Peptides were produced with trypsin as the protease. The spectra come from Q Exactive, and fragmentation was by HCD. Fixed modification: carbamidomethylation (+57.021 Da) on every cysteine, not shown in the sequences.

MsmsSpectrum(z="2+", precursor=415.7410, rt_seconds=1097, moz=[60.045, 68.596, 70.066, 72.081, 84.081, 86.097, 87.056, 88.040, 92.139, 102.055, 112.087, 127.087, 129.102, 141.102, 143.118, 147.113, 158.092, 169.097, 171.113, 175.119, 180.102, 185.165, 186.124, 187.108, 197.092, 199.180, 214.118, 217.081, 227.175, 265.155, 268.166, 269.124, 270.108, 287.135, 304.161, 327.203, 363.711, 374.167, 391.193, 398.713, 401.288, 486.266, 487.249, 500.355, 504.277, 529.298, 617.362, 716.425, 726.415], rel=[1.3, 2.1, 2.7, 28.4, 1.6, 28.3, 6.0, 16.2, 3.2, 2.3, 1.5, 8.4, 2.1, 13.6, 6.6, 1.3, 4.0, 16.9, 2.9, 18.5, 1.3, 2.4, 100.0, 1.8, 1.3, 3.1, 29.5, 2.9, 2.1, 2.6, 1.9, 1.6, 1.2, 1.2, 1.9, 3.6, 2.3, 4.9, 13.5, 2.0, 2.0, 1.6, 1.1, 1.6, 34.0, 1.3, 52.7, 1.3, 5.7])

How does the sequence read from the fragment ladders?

The precursor m/z of 415.7410 at charge 2+ translates to a neutral mass of 829.467 Da.

Here is the y series, read from the C-terminus and starting from water plus a proton (19.018):
y1 175.119: +156.101 = R
y2 304.161: +129.042 = E
y3 391.193: +87.032 = S
y4 504.277: +113.084 = L/I
y5 617.362: +113.085 = L/I
y6 716.425: +99.063 = V
Mass difference, last y ion to MH+: 114.05 = N

Starting from a proton (1.007), the b series reads from the N-terminus:
b2 214.118: +213.111 = a gap, perhaps G + R, or N + V
b3 327.203: +113.085 = L/I

The matched peptide is NVILSER, calculated mass 829.466 Da. The ladders do not distinguish L from I.

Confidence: confident
Annotation:
175.119	y1 +R
304.161	y2 +E
391.193	y3 +S
504.277	y4 +L
617.362	y5 +I
716.425	y6 +V
214.118	b2 +NV
327.203	b3 +I
158.092	y1-17
287.135	y2-17
374.167	y3-17
486.266	y4-18
487.249	y4-17
197.092	b2-17
87.056	a1
186.124	a2
199.180	internal IL-28
217.081	internal SE
227.175	internal IL
60.045	imm S
72.081	imm V
86.097	imm L/I
102.055	imm E
112.087	imm R-17